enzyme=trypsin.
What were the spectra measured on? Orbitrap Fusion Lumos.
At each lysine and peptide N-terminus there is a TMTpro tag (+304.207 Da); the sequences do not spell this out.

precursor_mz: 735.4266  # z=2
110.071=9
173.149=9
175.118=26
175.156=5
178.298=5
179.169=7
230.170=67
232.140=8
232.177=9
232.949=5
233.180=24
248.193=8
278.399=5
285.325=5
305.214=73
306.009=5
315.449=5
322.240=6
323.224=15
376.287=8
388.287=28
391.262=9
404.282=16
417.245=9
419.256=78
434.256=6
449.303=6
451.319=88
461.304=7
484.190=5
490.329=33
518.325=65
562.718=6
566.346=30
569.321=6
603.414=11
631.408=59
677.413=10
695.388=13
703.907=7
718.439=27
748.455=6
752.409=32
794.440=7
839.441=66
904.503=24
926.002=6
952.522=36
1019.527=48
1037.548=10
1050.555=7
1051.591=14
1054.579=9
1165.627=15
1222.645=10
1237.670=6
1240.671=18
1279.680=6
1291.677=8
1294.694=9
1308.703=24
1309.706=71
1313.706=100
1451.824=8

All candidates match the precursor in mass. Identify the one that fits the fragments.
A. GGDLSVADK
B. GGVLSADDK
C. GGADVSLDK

Pick B, GGVLSADDK.

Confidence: 99%
Peak identities: y1 at 451.319 | y2 at 566.346 | y4 at 752.409 | y5 at 839.441 | y6 at 952.522 | y7 at 1051.591 | b2 at 419.256 | b3 at 518.325 | b4 at 631.408 | b5 at 718.439 | b7 at 904.503 | b8 at 1019.527 | a2 at 391.262 | a3 at 490.329 | a4 at 603.414 | whole tag at 305.214